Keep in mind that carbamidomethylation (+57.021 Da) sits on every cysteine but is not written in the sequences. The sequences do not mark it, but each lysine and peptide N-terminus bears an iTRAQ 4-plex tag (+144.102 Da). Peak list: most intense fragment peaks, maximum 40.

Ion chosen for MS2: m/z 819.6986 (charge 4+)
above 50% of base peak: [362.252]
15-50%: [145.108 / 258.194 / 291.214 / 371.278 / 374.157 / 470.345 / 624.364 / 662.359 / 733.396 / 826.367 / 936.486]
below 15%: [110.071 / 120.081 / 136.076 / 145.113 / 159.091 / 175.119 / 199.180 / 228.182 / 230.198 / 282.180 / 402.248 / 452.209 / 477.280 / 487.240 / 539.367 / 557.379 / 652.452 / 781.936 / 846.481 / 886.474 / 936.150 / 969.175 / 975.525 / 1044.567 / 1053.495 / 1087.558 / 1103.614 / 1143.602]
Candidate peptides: {"ILVSLLQASRDEEDTVDKELAGQDAK": 0.99}
Modifications: only the fixed ones; Mass error: +0.9 ppm; Intensity explained: 67%; From protein: Annexin A13 (Anxa13, Q99JG3); Position in protein: 152-177; Taxon: Mus musculus; Order not fixed by the main ion series: L5-D14, T15-D17, G22-Q23
Peak identities: 291.214 y1, 362.252 y2, 477.280 y3, 662.359 y5, 733.396 y6, 846.481 y7, 975.525 y8, 624.364 y9^2+, 781.936 y12^2+, 936.150 y23^3+, 969.175 y24^3+, 258.194 b1, 371.278 b2, 470.345 b3, 557.379 b4, 539.367 b4-H2O, 652.452 b5-H2O, 230.198 a1, 402.248 int(KE), 145.108 cleaved tag, 936.486 y23^3+ isotope

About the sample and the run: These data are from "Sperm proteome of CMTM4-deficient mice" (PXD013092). The sample was obtained from Mus musculus. Sample conditions: material: sperm; itraq mix: Cmtm4 knockout and wild type. Digestion was done with trypsin. The instrument used was Q Exactive.